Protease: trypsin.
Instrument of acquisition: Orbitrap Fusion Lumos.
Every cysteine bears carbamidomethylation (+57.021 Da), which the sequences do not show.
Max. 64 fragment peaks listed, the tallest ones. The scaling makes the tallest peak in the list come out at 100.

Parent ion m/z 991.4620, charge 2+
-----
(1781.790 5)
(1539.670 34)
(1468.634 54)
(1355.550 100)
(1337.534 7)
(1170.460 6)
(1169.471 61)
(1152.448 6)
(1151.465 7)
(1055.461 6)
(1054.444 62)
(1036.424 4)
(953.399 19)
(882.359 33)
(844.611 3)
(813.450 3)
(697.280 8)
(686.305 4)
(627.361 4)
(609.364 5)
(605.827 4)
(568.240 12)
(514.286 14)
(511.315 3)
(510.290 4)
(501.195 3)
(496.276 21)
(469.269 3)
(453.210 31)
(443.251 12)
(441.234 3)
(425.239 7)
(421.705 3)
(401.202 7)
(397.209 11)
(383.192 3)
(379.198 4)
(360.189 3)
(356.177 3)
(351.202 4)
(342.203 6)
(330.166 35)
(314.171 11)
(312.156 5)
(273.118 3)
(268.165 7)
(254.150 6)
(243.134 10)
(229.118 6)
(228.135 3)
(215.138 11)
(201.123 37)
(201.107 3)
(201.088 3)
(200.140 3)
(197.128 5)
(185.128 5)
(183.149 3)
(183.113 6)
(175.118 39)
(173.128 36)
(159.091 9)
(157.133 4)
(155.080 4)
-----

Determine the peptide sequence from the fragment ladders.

The precursor sits at m/z 991.4620 with charge 2+, so the neutral mass is 1980.909 Da.

y series | from C-terminus | start H2O + H+ (19.018):
y1 175.118: +156.100 = R
y3 453.210: +278.092 = maybe D + Y, or F + M, or M + M(+15.99); order not shown
y4 568.240: +115.030 = D
y5 697.280: +129.040 = E
y7 882.359: +185.079 = maybe A + N, or G + Q; order not shown
y8 953.399: +71.040 = A
y9 1054.444: +101.045 = T
y10 1169.471: +115.027 = D
y11 1355.550: +186.079 = W
y12 1468.634: +113.084 = L/I
y13 1539.670: +71.036 = A
y15 1781.790: +242.120 = maybe E + L/I, or K + N, or N + Q; order not shown
Final y -> MH+: 200.13 = maybe L/I + S, or T + V; order not shown

The b ladder begins at 1.007 (a proton) and is read from the N-terminus:
b2 201.123: +200.116 = maybe L/I + S, or T + V; order not shown
b3 330.166: +129.043 = E
b4 443.251: +113.085 = L/I
b5 514.286: +71.035 = A
b7 813.450: +299.164 = maybe L/I + W; order not shown

So far the sequence reads (200.116 Da)ELALWDTA(185.079 Da)ED(278.092 Da)R, with masses in place of the unread parts. L = Leu or Ile.

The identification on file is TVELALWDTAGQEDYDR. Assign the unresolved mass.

Gap 200.116 -> TV (200.116)
Gap 185.079 -> GQ (185.080)
Gap 278.092 -> YD (278.090)
Whole peptide: calculated 1980.907 Da, measured 1980.909.

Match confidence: confident
Marked peaks:
157.133 → int(LA-CO)
159.091 → immonium W
173.128 → a2
175.118 → y1
183.113 → b2-H2O
185.128 → int(LA)
201.123 → b2
215.138 → int(EL-CO)
229.118 → int(VE)
243.134 → int(EL)
273.118 → y2-NH3
312.156 → b3-H2O
314.171 → int(ELA)
330.166 → b3
342.203 → int(VEL)
425.239 → b4-H2O
443.251 → b4
453.210 → y3
496.276 → b5-H2O
514.286 → b5
568.240 → y4
609.364 → b6-H2O
697.280 → y5
813.450 → b7
882.359 → y7
953.399 → y8
1036.424 → y9-H2O
1054.444 → y9
1151.465 → y10-H2O
1152.448 → y10-NH3
1169.471 → y10
1337.534 → y11-H2O
1355.550 → y11
1468.634 → y12
1539.670 → y13
1781.790 → y15